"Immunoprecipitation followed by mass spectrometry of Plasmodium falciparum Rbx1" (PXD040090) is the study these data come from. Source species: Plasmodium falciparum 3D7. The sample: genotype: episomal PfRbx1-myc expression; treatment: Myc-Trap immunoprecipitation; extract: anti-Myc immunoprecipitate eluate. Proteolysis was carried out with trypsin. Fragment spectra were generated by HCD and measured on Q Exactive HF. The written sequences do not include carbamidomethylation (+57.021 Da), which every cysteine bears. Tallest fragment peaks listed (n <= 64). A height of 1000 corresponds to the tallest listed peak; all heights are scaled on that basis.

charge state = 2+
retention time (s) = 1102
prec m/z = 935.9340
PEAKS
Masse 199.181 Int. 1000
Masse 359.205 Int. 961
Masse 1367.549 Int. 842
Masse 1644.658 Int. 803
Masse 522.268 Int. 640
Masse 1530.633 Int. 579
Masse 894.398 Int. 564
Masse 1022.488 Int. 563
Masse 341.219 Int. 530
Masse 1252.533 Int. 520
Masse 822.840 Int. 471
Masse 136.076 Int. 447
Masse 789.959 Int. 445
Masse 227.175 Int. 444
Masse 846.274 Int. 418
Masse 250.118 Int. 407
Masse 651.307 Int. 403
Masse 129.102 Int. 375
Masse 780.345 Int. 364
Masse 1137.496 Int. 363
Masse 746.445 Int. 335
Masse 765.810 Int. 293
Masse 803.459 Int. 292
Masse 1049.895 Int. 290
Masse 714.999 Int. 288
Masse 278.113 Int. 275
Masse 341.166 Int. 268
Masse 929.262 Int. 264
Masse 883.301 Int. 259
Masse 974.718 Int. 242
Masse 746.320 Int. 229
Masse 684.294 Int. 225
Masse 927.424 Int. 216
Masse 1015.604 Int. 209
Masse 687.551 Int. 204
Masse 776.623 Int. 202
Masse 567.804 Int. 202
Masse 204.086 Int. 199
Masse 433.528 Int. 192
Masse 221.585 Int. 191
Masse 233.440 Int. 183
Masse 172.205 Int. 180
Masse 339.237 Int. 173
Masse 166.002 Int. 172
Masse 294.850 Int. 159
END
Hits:
1. IINYDDDKNEEYPSR, 0.90
PTMs: none | Monoisotopic mass: 1869.8381 Da | Backbone bonds with an ion: 11 of 14 | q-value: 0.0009 | From protein: Uncharacterized protein (PF3D7_0402400, Q8I202) | Location: 77-91 | Species: Plasmodium falciparum | Measured neutral mass: 1869.853 Da | Stretches of unproven order: P13-R15
Labelled peaks:
- y3, 359.205
- y4, 522.268
- y5, 651.307
- y6, 780.345
- y7, 894.398
- y8, 1022.488
- y9, 1137.496
- y10, 1252.533
- y11, 1367.549
- y11(2+), 684.294
- y12, 1530.633
- y12(2+), 765.810
- y13, 1644.658
- y13(2+), 822.840
- b2, 227.175
- b3, 341.219
- a2, 199.181
- p-NH3(2+), 927.424
- int(NY-CO), 250.118
- int(NY), 278.113
- imm. Y, 136.076